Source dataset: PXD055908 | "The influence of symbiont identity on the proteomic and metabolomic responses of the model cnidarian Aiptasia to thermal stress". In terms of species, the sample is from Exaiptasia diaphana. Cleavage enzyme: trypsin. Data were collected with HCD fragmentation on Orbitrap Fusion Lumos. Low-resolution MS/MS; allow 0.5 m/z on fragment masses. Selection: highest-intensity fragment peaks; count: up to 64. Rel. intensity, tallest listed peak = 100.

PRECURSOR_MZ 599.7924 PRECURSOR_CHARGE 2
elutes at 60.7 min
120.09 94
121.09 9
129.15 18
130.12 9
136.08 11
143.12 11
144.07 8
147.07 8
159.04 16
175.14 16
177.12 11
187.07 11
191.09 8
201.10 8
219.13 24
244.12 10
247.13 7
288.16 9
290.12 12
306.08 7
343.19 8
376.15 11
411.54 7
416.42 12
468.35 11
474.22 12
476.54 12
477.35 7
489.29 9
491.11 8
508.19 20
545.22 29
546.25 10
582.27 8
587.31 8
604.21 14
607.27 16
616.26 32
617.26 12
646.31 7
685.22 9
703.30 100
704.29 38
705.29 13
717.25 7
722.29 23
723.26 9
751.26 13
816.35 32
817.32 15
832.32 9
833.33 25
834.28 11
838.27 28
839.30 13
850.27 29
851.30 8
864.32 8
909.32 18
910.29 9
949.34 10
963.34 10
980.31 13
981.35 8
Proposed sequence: AAFASFDID[Carbamidomethyl]GK
Match probability: 70%
Could also be: none
Identified fragments: y1+ 147.07, y3+ 376.15, y4+ 489.29, y5+ 604.21, y6+ 751.26, y7+ 838.27, y8+ 909.32, b2+ 143.12, b3+ 290.12, y2-NH3+ 187.07, b4-H2O+ 343.19, immonium F 120.09, y7+ iso1 839.30, y8+ iso1 910.29